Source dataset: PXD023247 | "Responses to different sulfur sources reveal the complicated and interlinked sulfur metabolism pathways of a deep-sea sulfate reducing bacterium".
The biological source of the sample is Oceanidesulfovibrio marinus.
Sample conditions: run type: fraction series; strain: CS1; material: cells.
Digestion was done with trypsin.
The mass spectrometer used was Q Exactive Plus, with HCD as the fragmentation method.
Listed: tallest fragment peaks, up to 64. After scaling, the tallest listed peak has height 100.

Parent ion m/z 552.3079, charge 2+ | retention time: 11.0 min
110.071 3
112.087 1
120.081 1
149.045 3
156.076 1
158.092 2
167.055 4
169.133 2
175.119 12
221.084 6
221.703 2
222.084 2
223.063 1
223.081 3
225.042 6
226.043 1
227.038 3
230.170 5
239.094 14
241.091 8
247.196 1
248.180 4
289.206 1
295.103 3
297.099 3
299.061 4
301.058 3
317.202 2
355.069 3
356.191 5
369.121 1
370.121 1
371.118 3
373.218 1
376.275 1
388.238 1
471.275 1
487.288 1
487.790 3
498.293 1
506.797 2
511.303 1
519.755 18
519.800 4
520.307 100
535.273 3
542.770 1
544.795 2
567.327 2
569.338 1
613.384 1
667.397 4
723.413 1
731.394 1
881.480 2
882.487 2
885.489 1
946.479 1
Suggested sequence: [+229.1629]-SAM[+15.9949]PVPTR (fairly high, 90%)
Modifications: a TMT 6/10/11-plex tag on the N-terminus and oxidation on M3
Formula: C44[13C]4H83N12[15N]O14S
Error: +0.4 ppm
Share of listed intensity explained: 52%
Bond coverage: 5 of 7
Protein: Outer membrane protein beta-barrel domain-containing protein (DQK91_00425, A0A6P1ZMB0)
Location: 126-133
Species: Oceanidesulfovibrio marinus
Precursor neutral mass: 1102.601 Da
Stretches of unproven order: P4-V5, P6-T7
Peaks accounted for: 520.307 = prec-CH4SO^2, 175.119 = y1, 230.170 = cleaved tag, 356.191 = y3-NH3, 667.397 = b5-CH4SO, 535.273 = b3, 317.202 = b1, 158.092 = y1-NH3, 388.238 = b2, 569.338 = y5, 289.206 = a1, 373.218 = y3, 112.087 = immonium R-NH3, 723.413 = y7-CH4SO, 731.394 = b5, 471.275 = b3-CH4SO